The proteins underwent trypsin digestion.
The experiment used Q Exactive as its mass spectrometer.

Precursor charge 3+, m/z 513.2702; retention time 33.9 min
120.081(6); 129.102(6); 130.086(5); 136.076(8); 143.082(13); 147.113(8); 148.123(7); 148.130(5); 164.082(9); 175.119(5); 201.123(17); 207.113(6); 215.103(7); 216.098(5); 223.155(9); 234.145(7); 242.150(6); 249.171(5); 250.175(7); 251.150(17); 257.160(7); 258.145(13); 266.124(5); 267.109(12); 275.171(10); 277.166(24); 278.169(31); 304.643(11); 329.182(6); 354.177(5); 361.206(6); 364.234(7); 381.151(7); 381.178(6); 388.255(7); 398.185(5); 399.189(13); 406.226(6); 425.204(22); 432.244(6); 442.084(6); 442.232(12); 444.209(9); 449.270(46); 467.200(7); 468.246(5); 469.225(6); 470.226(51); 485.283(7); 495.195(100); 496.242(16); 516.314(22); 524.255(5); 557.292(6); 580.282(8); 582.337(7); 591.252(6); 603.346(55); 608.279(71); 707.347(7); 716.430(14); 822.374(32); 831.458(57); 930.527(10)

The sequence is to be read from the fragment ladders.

The precursor ion (m/z 513.2702, charge 3+) has a neutral mass of 1536.789 Da.

From a start of water plus a proton (19.018), the y ions read from the C-terminal end:
y1 147.113: +128.095 = K
y2 275.171: +128.058 = Q
y3 388.255: +113.084 = L/I
y 516.314: +128.059 = a gap that could be Q, or A + G
y 603.346: +87.032 = S
y 716.430: +113.084 = L/I
y 831.458: +115.028 = D
y 930.527: +99.069 = V
What remains between the final y ion and the whole peptide (MH+)? 607.27 = a gap, not read here

The b ladder begins at 1.007 (a proton) and is read from the N-terminus:
b2 267.109: +266.102 = a gap that could be E + H
b3 381.151: +114.042 = N
b4 495.195: +114.044 = N
b5 608.279: +113.084 = L/I
b6 707.347: +99.068 = V
b7 822.374: +115.027 = D

The steps fix (266.102 Da)NNLVDLS(128.059 Da)LQK, where a mass stands for residues that they leave open. L = Leu or Ile.

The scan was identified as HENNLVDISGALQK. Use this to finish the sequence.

Gap 266.102 -> HE (266.102)
Gap 128.059 -> GA (128.059)
Peptide mass: 1536.790 Da (calculated).

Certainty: 0.99
Fragment matches: 129.102 is y1-18, 130.086 is y1-17, 147.113 is y1, 201.123 is internal-IS, 215.103 is internal-VD, 216.098 is internal-SGA, 242.150 is internal-LQ, 257.160 is y2-18, 258.145 is y2-17, 267.109 is b2, 275.171 is y2, 304.643 is b5^2, 329.182 is internal-ISGA, 354.177 is b6^2, 381.151 is b3, 388.255 is y3, 442.232 is internal-NLVD, 467.200 is a4, 495.195 is b4, 516.314 is y5, 580.282 is a5, 591.252 is b5-17, 603.346 is y6, 608.279 is b5, 707.347 is b6, 716.430 is y7, 822.374 is b7, 831.458 is y8, 930.527 is y9